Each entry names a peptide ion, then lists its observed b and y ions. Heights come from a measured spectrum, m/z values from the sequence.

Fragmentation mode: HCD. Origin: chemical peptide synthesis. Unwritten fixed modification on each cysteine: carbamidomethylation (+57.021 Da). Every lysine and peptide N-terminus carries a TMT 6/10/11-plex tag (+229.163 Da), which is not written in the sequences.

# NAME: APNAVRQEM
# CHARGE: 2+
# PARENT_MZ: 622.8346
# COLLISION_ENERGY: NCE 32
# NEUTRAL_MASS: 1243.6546
mass/charge | I | assignment
:-: | :-: | :-:
150.058 | 4 | y1
301.207 | 46 | b1
419.758 | 21 | b6^2
472.735 | 4 | y8^2
512.303 | 7 | b3
548.309 | 25 | b8^2
563.261 | 4 | y4
583.340 | 25 | b4
682.409 | 25 | b5
733.366 | 7 | y6
847.409 | 4 | y7
944.462 | 100 | y8
//

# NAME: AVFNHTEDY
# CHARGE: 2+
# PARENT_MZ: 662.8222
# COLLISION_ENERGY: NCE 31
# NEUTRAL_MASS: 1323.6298
mass/charge | I | assignment
:-: | :-: | :-:
182.081 | 5 | y1
297.108 | 7 | y2
301.207 | 6 | b1
399.727 | 29 | b5^2
400.276 | 12 | b2
450.250 | 26 | b6^2
514.772 | 14 | b7^2
527.198 | 2 | y4
547.344 | 19 | b3
572.285 | 45 | b8^2
661.387 | 100 | b4
664.257 | 5 | y5
778.300 | 1 | y6
798.446 | 16 | b5
899.494 | 2 | b6
//

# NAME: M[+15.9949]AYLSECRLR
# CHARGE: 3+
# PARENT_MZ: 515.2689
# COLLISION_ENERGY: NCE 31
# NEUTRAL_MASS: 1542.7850
mass/charge | I | assignment
:-: | :-: | :-:
175.119 | 34 | y1
222.656 | 2 | y3^2
288.203 | 7 | y2
302.671 | 100 | y4^2
367.192 | 3 | y5^2
377.206 | 4 | b1
410.708 | 5 | y6^2
444.304 | 1 | y3
448.243 | 17 | b2
467.250 | 4 | y7^2
548.782 | 5 | y8^2
584.301 | 23 | y9^2
604.335 | 3 | y4
611.306 | 21 | b3
628.802 | 10 | b8^2
685.344 | 5 | b9^2
724.390 | 8 | b4
733.377 | 2 | y5
811.422 | 2 | b5
820.409 | 3 | y6
933.493 | 1 | y7
940.465 | 8 | b6
//

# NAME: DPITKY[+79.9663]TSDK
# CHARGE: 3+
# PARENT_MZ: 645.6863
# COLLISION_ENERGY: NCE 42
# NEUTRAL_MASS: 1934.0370
mass/charge | I | assignment
:-: | :-: | :-:
345.197 | 100 | b1
376.276 | 44 | y1
442.250 | 7 | b2
491.303 | 6 | y2
507.323 | 5 | b5^2
555.334 | 9 | b3
578.335 | 11 | y3
628.838 | 3 | b6^2
640.339 | 5 | y6^2
656.382 | 5 | b4
679.382 | 12 | y4
690.862 | 10 | y7^2
780.392 | 7 | b9^2
795.931 | 23 | y9^2
922.412 | 5 | y5
//

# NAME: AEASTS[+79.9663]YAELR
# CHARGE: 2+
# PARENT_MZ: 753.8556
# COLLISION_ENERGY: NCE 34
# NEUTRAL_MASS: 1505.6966
mass/charge | I | assignment
:-: | :-: | :-:
175.119 | 68 | y1
288.203 | 100 | y2
301.207 | 30 | b1
417.246 | 6 | y3
430.250 | 40 | b2
501.287 | 20 | b3
588.319 | 17 | b4
651.346 | 23 | y5
689.367 | 9 | b5
//

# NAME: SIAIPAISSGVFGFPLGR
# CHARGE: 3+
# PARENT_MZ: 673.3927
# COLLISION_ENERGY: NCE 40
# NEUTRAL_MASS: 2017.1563
mass/charge | I | assignment
:-: | :-: | :-:
175.119 | 8 | y1
232.140 | 3 | y2
317.202 | 5 | b1
430.286 | 12 | b2
442.277 | 20 | y4
501.323 | 54 | b3
589.346 | 8 | y5
614.407 | 100 | b4
646.367 | 30 | y6
711.460 | 4 | b5
782.497 | 55 | b6
793.436 | 37 | y7
892.504 | 10 | y8
895.581 | 5 | b7
949.525 | 16 | y9
1036.557 | 10 | y10
1123.589 | 16 | y11
1126.667 | 2 | b10
1236.674 | 2 | y12
//

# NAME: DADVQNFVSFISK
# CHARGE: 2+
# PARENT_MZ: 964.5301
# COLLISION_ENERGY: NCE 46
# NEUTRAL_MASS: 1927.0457
mass/charge | I | assignment
:-: | :-: | :-:
345.197 | 34 | b1
376.276 | 11 | y1
416.234 | 13 | b2
463.308 | 16 | y2
531.261 | 100 | b3
576.392 | 5 | y3
630.330 | 16 | b4
723.460 | 2 | y4
758.388 | 14 | b5
810.492 | 3 | y5
872.431 | 12 | b6
1019.500 | 3 | b7
//

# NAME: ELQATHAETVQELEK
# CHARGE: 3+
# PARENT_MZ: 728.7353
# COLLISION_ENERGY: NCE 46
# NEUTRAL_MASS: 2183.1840
mass/charge | I | assignment
:-: | :-: | :-:
359.213 | 52 | b1
376.276 | 38 | y1
455.253 | 29 | b6^2
472.297 | 52 | b2
490.772 | 12 | b7^2
505.318 | 25 | y2
555.293 | 8 | b8^2
600.355 | 100 | b3
605.817 | 2 | b9^2
618.402 | 17 | y3
671.393 | 81 | b4
747.445 | 8 | y4
772.440 | 77 | b5
875.504 | 4 | y5
909.499 | 3 | b6
974.572 | 2 | y6
980.536 | 1 | b7
//

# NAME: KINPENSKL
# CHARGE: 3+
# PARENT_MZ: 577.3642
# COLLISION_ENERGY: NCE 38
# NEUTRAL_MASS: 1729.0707
mass/charge | I | assignment
:-: | :-: | :-:
132.102 | 4 | y1
294.218 | 21 | b1^2
350.760 | 24 | b2^2
407.781 | 100 | b3^2
456.308 | 4 | b4^2
458.769 | 15 | y6^2
489.360 | 10 | y2
520.829 | 41 | b5^2
576.392 | 22 | y3
577.850 | 42 | b6^2
587.428 | 16 | b1
621.366 | 9 | b7^2
690.435 | 40 | y4
700.512 | 6 | b2
814.555 | 23 | b3
819.477 | 9 | y5
916.530 | 45 | y6
1030.573 | 14 | y7
1040.651 | 3 | b5
1143.657 | 6 | y8
1154.693 | 4 | b6
//

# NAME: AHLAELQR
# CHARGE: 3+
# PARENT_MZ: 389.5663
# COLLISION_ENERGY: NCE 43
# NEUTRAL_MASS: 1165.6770
mass/charge | I | assignment
:-: | :-: | :-:
175.119 | 45 | y1
219.637 | 16 | b2^2
301.207 | 100 | b1
303.178 | 8 | y2
311.697 | 2 | b4^2
416.262 | 17 | y3
438.266 | 77 | b2
545.304 | 11 | y4
551.350 | 3 | b3
616.341 | 17 | y5
729.425 | 2 | y6
//